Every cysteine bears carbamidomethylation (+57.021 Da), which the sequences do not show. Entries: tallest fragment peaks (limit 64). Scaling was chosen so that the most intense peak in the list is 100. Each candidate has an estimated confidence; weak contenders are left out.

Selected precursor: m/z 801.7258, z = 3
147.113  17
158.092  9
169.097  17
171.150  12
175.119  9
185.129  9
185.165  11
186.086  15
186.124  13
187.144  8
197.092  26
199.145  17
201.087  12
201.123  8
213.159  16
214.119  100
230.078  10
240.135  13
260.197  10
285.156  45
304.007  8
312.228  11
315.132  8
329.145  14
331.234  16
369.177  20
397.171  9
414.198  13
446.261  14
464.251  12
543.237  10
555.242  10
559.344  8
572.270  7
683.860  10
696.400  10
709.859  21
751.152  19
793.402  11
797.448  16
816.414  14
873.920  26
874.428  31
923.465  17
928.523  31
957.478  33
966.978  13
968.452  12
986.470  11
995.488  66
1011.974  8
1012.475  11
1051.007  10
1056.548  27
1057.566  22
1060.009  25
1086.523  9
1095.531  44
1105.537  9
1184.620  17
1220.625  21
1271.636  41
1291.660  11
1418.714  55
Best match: VNAEGSVDNVFSQVCTHLDALK
Confidence in the match: 0.99
Share of listed intensity explained: 69%; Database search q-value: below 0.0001; Source protein: Adenylate kinase isoenzyme 1 (AK1, P00570); Protein positions: 173-194; Observed mass: 2402.156 Da
Ion assignments:
147.113: y1
158.092: internal NA-CO
185.129: internal AL
186.086: internal NA
186.124: a2
197.092: b2-NH3
201.087: internal AE
214.119: b2
230.078: internal DN
260.197: y2
285.156: b3
315.132: internal NAE
329.145: internal VDN
331.234: y3
397.171: b4-NH3
414.198: b4
446.261: y4
559.344: y5
696.400: y6
709.859: y12^2+
797.448: y7
816.414: y14^2+
873.920: y15^2+
874.428: y15^2+ 13C
923.465: y16^2+
957.478: y8
966.978: y17^2+
995.488: y18^2+
1051.007: y19-H2O^2+
1056.548: y9
1060.009: y19^2+
1086.523: y20-H2O^2+
1095.531: y20^2+
1184.620: y10
1271.636: y11
1418.714: y12

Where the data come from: Species of origin: Bos taurus. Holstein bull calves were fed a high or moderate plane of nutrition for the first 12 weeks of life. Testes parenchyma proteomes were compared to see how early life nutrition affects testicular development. Recorded for this sample: material: testes parenchyma. The digest was prepared with trypsin. The peptide ions were fragmented by HCD; the mass spectrometer was Q Exactive.